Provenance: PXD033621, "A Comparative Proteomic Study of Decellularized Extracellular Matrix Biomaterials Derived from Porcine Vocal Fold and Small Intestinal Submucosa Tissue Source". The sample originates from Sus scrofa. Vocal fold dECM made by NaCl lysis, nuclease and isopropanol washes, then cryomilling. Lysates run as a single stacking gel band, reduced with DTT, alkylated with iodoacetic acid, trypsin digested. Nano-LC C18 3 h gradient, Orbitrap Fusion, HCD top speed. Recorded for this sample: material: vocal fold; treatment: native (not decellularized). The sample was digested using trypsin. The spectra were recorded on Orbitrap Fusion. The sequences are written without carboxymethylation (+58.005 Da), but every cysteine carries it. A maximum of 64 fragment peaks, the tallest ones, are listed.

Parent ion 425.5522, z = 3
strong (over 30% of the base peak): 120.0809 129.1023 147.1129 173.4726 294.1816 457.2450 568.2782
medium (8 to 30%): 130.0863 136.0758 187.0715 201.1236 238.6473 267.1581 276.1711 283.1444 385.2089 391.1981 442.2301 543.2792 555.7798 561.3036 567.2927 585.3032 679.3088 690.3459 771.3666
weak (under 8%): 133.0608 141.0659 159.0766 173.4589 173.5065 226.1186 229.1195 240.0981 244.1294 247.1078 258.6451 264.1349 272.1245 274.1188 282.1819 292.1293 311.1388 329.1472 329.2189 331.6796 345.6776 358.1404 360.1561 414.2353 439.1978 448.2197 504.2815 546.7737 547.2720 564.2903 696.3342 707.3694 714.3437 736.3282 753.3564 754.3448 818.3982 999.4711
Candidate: FKDLGEQYFK (secure)
Matched intensity: 72%; Bond coverage: 9 of 9
Fragment assignments:
120.0809,imm F
129.1023,y1-H2O
130.0863,y1-NH3
136.0758,imm Y
147.1129,y1
159.0766,internal GE-CO
187.0715,internal GE
201.1236,internal DL-CO
229.1195,internal DL
244.1294,b4-NH3²⁺
264.1349,internal QY-CO
276.1711,b2
283.1444,internal YF-CO
292.1293,internal QY
294.1816,y2
311.1388,internal YF
345.6776,b6²⁺
391.1981,b3
414.2353,internal KDLG
439.1978,internal QYF
457.2450,y3
504.2815,b4
555.7798,y9-NH3²⁺
561.3036,b5
564.2903,y9²⁺
567.2927,y4-H2O
568.2782,y4-NH3
585.3032,y4
690.3459,b6
696.3342,y5-H2O
714.3437,y5
753.3564,y6-H2O
754.3448,y6-NH3
771.3666,y6
818.3982,b7
999.4711,y8